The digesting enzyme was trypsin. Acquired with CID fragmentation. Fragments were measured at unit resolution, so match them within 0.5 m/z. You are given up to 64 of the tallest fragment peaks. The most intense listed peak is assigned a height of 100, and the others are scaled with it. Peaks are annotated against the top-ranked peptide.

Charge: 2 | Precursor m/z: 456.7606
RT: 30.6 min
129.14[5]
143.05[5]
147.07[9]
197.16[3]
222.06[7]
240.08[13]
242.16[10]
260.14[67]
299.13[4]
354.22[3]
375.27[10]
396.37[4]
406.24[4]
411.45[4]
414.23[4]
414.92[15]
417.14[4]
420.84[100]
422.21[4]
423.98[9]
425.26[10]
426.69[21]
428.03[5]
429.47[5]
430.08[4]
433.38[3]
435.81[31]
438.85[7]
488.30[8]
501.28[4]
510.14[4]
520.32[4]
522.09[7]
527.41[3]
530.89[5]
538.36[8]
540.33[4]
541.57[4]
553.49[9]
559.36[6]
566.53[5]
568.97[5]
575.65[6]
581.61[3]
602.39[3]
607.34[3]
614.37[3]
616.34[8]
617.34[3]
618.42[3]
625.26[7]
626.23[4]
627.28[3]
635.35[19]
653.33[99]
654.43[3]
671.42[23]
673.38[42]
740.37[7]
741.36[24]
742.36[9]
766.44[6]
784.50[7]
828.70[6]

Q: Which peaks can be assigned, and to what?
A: 129.14 -> y1-H2O; 147.07 -> y1; 222.06 -> b2-H2O; 240.08 -> b2; 242.16 -> y2-H2O; 260.14 -> y2; 354.22 -> b4; 375.27 -> y3; 425.26 -> b5; 488.30 -> y4; 520.32 -> b6-H2O; 538.36 -> b6; 559.36 -> y5; 616.34 -> y6; 617.34 -> y6 isotope; 635.35 -> b7-H2O; 653.33 -> b7; 654.43 -> b7 isotope; 673.38 -> y7; 766.44 -> b8; 784.50 -> y8-NH3

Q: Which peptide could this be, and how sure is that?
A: (pyro)-QKGGALDIK (99%)